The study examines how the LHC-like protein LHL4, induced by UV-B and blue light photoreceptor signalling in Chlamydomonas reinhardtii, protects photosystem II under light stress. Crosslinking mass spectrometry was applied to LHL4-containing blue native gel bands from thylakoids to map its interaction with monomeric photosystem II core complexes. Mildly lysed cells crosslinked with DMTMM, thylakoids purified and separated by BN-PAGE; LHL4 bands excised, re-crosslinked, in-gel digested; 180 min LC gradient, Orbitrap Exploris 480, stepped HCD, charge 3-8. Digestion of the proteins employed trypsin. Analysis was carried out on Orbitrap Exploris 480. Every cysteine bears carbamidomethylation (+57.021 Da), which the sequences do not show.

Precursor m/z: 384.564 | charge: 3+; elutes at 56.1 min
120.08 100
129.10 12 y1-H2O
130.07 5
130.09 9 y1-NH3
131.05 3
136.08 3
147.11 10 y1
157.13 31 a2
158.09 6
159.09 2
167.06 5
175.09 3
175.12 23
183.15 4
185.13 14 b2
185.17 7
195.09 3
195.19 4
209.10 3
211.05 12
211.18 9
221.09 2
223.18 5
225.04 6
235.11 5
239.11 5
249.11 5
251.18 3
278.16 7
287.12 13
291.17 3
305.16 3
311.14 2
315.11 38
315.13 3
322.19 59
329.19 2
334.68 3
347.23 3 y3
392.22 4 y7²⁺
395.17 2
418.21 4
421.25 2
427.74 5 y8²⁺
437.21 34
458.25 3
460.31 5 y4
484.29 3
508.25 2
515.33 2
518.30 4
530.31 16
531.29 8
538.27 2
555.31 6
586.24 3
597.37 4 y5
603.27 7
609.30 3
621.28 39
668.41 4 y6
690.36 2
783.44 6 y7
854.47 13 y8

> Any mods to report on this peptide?
No modifications to list.

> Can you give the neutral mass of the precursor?
The neutral mass is 1150.670 Da, from (m/z − 1.00728) × 3.

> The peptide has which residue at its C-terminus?
Lysine (K)

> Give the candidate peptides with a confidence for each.
1. LALADAHLTVK: 99%

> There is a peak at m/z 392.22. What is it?
The identity of the m/z 392.22 peak is y7²⁺: the last 7 residues (DAHLTVK), charge 2+.

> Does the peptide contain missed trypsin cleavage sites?
None present.

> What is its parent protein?
PPM-type phosphatase domain-containing protein (CHLRE_07g334750v5, A0A2K3DK33), residues 537 to 547.